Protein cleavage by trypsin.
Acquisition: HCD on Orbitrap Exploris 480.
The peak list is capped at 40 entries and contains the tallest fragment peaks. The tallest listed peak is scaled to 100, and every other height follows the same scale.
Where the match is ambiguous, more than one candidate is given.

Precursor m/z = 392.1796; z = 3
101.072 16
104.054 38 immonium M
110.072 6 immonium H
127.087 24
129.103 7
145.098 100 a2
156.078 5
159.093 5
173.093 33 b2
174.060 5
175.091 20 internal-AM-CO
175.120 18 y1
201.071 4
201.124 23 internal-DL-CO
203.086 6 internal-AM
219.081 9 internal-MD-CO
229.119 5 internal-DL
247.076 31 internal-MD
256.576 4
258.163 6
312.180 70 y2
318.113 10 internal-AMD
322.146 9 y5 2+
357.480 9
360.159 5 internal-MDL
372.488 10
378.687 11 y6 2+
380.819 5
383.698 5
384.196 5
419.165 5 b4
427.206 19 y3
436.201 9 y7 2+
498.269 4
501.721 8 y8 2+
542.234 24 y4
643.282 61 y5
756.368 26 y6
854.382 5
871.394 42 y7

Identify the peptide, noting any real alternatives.
TAMDLTDDHR, 99%

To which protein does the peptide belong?
Esterase (C3Y92_13065, A0A4P6HM56, Solidesulfovibrio carbinolicus), residues 30 to 39.

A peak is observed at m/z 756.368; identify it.
m/z 756.368 is assigned as y6, that is, the last 6 residues (LTDDHR), charge 1+.